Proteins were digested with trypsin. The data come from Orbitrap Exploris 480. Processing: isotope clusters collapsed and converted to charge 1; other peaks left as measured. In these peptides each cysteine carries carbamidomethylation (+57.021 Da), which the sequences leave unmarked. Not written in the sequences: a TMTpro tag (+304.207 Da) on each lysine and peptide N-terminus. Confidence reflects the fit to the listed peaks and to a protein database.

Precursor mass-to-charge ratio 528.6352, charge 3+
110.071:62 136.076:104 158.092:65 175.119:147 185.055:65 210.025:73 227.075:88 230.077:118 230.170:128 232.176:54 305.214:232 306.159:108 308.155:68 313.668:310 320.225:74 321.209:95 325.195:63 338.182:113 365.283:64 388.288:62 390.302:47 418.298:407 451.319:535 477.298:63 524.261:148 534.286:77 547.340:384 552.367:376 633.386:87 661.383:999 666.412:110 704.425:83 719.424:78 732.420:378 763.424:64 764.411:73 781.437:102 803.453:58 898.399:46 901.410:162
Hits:
1. LENAADNTK: 99%
Modifications: only the fixed ones; Elemental formula: C55[13C]14H116N14[15N]4O23; Calculated monoisotopic mass: 1582.8812 Da; Backbone bonds with an ion: 8 of 8
Peaks accounted for: 661.383 (b3), 451.319 (y1), 418.298 (b1), 547.340 (b2), 732.420 (b4), 552.367 (y2), 305.214 (cleaved tag), 230.077 (internal DN), 666.412 (y3), 781.437 (y4), 633.386 (a3), 704.425 (a4), 764.411 (y4-NH3), 763.424 (y4-H2O), 325.195 (y3-NH3++), 803.453 (b5), 390.302 (a1)